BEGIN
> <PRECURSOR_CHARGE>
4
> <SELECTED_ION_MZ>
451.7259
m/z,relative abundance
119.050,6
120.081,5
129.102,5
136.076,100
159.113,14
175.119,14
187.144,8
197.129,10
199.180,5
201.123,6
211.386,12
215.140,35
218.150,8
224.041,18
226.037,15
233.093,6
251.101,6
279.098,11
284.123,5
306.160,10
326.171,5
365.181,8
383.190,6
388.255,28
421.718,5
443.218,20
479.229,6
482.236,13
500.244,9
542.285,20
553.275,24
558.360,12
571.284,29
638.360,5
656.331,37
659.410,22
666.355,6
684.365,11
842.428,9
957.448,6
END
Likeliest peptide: EVRDAIYDSVNVHMR
ID confidence: very strong, 99%
Also possible: nothing close
Modified residues: none | Calculated monoisotopic mass: 1802.8734 Da | Precursor error: +0.6 ppm | Share of listed intensity explained: 59% | Bond coverage: 10 of 14 | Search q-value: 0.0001 | Source protein: Asparagine synthetase [glutamine-hydrolyzing] 1 (asnB, P54420) | Position in protein: 240-254 | Neutral mass: 1802.874 Da | Order taken from the database: E1-D4, S9-V10
Marked peaks:
Y immonium	136.076
y5	656.331
b5	571.284
b5-H2O	553.275
y3	443.218
y4	542.285
y1	175.119
b4-H2O	482.236
internal YD	279.098
b6	684.365
y2	306.160
b4	500.244
y7	842.428
b6-H2O	666.355
a2	201.123
y8	957.448
internal YD-CO	251.101
y8²⁺	479.229
y7²⁺	421.718

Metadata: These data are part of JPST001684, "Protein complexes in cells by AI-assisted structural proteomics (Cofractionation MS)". Sample from Bacillus subtilis subsp. subtilis str. 168. Digest: trypsin. Data acquired on Q Exactive.